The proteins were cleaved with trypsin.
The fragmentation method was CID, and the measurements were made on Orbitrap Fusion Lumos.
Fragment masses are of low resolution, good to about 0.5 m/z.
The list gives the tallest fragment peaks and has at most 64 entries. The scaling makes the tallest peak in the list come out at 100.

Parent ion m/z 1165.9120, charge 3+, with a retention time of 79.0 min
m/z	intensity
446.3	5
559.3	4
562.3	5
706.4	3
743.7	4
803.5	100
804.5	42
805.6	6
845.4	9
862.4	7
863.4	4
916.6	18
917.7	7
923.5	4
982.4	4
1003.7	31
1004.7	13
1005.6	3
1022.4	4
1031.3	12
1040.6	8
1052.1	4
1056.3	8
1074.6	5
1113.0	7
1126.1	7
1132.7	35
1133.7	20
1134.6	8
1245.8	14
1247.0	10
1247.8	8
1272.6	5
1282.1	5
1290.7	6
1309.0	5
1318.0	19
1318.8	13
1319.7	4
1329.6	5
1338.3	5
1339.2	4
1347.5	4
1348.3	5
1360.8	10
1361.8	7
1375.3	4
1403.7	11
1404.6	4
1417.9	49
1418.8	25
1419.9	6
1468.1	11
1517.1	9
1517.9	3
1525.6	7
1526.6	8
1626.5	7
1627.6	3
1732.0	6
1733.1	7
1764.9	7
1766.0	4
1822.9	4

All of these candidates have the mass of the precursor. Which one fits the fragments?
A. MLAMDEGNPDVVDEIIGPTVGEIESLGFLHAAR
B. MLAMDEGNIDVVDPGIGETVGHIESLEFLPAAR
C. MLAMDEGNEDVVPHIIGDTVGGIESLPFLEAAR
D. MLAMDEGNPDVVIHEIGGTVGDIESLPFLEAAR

D

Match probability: 99%
Assignments: y4 (446.3); y5 (559.3); b5 (562.3); y6 (706.4); y7 (803.5); y7 M+1 (804.5); b8-NH3 (845.4); b8 (862.4); b8 M+1 (863.4); y8 (916.6); y8 M+1 (917.7); y9 (1003.7); y9 M+1 (1004.7); b20-H2O^2 (1031.3); y20^2 (1056.3); b10 (1074.6); b22^2 (1126.1); y10 (1132.7); y10 M+1 (1133.7); y11 (1245.8); b12 (1272.6); b25^2 (1290.7); y25^2 (1318.0); b26-H2O^2 (1338.3); b26^2 (1347.5); y12 (1360.8); y12 M+1 (1361.8); y27^2 (1403.7); y13 (1417.9); y13 M+1 (1418.8); y28^2 (1468.1); y31^2 (1626.5); y17 (1732.0); y17 M+1 (1733.1); b16 (1764.9); b16 M+1 (1766.0)